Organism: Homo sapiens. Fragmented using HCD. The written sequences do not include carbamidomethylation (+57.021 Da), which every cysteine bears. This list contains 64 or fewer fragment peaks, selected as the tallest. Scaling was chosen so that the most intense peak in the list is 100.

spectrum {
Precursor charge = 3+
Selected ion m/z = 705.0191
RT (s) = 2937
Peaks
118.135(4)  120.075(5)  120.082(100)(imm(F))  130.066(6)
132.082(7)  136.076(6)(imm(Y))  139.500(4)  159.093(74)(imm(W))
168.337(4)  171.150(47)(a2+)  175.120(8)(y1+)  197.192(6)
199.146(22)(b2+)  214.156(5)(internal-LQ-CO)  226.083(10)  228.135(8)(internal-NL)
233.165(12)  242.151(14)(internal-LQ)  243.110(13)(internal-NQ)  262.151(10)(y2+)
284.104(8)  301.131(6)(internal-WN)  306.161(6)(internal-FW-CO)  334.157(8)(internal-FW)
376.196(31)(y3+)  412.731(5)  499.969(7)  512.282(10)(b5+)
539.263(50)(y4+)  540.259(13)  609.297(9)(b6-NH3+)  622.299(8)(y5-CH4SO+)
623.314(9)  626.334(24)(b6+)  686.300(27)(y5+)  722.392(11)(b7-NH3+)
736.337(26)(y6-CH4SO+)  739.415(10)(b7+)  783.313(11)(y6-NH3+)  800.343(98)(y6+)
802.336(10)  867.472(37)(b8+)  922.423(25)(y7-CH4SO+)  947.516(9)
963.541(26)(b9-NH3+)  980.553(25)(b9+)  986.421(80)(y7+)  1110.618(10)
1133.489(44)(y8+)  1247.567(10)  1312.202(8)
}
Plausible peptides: {"VVNQANLQLFWNM(ox)YNSR": "very high"}
Modified residues: oxidation on M13
Calculated monoisotopic mass: 2112.0211 Da
Intensity explained: 86%
Backbone bonds with an ion: 13 of 16
Protein: Protein NDRG4 (NDRG4, Q9ULP0)
Taxon: Homo sapiens
Order not fixed by the main ion series: N3-A5